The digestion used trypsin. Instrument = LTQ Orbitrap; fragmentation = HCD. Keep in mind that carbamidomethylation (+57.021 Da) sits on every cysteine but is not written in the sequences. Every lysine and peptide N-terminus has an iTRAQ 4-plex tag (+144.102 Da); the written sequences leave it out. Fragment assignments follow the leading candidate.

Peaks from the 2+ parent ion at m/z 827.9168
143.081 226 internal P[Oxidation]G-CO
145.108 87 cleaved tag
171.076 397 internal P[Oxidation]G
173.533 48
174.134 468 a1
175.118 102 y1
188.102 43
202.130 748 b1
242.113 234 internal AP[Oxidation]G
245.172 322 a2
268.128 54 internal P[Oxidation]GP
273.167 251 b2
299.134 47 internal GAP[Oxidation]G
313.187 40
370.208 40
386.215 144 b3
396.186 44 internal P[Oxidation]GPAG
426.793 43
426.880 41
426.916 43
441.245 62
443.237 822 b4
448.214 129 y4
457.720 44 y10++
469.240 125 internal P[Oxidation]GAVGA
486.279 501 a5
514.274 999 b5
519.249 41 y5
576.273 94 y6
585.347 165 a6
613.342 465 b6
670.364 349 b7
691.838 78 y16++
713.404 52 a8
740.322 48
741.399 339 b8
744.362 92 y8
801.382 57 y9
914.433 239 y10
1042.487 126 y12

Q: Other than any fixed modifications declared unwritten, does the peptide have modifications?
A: Yes (oxidation on P3 and oxidation on P9).

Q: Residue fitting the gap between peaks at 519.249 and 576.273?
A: Gap of 57.024 observed, consistent with residue mass 57.021 for glycine (G).

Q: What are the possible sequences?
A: GAP[Oxidation]GAVGAP[Oxidation]GPAGATGDR
Confidence: fairly high, 90%